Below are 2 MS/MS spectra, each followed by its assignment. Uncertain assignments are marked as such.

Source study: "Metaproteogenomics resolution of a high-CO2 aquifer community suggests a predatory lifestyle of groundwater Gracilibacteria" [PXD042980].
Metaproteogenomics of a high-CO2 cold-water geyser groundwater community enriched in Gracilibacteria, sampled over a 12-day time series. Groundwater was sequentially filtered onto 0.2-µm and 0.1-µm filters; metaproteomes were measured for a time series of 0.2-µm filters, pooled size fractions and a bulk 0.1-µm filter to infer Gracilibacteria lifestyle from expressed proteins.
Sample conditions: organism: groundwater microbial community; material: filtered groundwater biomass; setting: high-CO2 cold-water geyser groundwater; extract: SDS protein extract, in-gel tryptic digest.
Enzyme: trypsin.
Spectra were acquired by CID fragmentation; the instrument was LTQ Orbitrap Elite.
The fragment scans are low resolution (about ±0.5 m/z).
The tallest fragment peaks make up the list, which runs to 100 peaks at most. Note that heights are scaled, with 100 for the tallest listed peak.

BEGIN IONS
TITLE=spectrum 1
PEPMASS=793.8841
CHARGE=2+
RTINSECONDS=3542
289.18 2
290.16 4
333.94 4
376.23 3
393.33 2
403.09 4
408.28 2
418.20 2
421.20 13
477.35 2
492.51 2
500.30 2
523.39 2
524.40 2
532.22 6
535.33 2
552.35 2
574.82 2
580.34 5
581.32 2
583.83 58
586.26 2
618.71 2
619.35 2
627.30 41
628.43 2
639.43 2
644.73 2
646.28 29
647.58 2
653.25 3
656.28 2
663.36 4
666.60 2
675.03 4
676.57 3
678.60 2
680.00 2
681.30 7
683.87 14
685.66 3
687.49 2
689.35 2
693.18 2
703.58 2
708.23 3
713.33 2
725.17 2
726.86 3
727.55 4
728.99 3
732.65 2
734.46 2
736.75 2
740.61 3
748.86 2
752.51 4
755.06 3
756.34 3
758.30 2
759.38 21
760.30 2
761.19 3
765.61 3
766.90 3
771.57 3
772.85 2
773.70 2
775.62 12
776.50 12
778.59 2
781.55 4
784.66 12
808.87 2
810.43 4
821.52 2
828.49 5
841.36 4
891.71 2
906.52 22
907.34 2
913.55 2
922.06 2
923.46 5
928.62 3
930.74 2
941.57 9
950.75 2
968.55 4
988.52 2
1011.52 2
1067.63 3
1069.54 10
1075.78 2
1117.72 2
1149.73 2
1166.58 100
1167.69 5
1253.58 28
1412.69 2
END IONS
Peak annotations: 290.16 y2 +DR, 418.20 y3 +Q, 532.22 y4 +N, 646.28 y5 +N, 759.38 y6 +I, 906.52 y7 +F, 1069.54 y8 +Y, 1166.58 y9 +P, 583.83 y9++, 1253.58 y10 +S, 627.30 y10++, 683.87 y11++ +L, 421.20 b4, 681.30 b6 +PY, 828.49 b7 +F, 941.57 b8 +I, 1412.69 b12, 500.30 b5-H2O, 663.36 b6-H2O, 810.43 b7-H2O, 923.46 b8-H2O, 784.66 precursor-H2O++, 760.30 y6 isotope, 907.34 y7 isotope, 1167.69 y9 isotope
Best candidate: GYLSPYFINNQDR (confidence 0.99)
Measured neutral mass: 1585.754 Da | Stretches of unproven order: G1-Y2

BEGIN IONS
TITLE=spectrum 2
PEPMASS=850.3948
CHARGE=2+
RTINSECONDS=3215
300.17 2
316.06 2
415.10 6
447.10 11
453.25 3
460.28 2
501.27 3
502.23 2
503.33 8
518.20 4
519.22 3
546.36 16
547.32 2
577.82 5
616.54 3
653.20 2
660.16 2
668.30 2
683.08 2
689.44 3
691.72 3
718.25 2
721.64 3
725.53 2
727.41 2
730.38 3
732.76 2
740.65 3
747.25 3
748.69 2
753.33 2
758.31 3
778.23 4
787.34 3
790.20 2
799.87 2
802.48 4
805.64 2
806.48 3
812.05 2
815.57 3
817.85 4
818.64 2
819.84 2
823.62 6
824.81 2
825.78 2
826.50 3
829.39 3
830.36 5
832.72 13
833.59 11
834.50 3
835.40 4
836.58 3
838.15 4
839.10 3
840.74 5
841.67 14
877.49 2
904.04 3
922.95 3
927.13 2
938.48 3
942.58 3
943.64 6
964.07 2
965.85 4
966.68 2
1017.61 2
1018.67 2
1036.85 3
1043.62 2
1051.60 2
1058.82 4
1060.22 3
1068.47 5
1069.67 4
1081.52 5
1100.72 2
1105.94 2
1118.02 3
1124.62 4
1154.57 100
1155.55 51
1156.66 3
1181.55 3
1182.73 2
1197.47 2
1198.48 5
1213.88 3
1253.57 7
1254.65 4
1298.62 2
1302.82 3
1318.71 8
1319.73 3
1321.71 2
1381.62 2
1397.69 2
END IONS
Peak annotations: 942.58 y9, 1154.57 y11 +PD, 447.10 b4, 546.36 b5 +V, 758.31 b7 +PD, 518.20 a5, 730.38 a7, 841.67 precursor-H2O++, 547.32 b5 isotope, 1155.55 y11 isotope
Best candidate: MDAEVPDVNIEGPDAK (confidence 0.50)
Measured neutral mass: 1698.775 Da